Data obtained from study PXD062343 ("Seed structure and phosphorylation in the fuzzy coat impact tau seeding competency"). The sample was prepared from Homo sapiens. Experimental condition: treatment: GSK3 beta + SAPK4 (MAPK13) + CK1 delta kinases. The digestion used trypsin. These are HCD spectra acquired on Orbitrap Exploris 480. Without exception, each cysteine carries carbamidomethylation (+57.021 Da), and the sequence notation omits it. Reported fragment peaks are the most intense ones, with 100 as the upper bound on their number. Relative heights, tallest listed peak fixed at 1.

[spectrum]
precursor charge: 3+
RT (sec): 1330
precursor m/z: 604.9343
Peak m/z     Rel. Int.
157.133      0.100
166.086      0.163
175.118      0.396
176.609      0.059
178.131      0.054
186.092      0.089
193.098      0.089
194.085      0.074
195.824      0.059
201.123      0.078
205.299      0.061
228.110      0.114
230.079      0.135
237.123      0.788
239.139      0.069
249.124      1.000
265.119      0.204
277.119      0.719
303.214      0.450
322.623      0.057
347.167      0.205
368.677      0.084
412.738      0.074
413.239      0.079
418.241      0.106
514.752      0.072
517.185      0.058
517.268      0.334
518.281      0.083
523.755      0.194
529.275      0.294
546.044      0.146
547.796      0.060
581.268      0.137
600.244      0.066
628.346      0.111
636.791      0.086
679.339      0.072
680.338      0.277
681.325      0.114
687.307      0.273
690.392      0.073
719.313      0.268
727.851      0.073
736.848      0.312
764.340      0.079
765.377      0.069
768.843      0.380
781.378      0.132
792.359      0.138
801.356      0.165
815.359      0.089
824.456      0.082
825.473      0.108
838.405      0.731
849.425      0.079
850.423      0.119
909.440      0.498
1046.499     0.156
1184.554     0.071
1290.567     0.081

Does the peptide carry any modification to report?
Yes, oxidation on M4.

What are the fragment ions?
[(249.12, "a2"), (237.12, "internal-TY-28"), (838.41, "y8"), (277.12, "b2"), (909.44, "y9"), (175.12, "y1"), (768.84, "y14^2"), (517.27, "y5"), (680.34, "y6"), (687.31, "y13-64^2"), (719.31, "y13^2"), (347.17, "y3"), (265.12, "internal-TY"), (523.76, "y10^2"), (1046.50, "y10"), (581.27, "y11^2"), (781.38, "y7"), (636.79, "y12-18^2"), (1290.57, "y12"), (514.75, "y10-18^2")]

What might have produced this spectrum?
FEVM[+15.9949]EDHAGTYGLGDR
Reliability: very high

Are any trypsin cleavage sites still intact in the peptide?
No.

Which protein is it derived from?
Microtubule-associated protein tau (MAPT, P10636), residues 8 to 23.

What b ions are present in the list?
b2.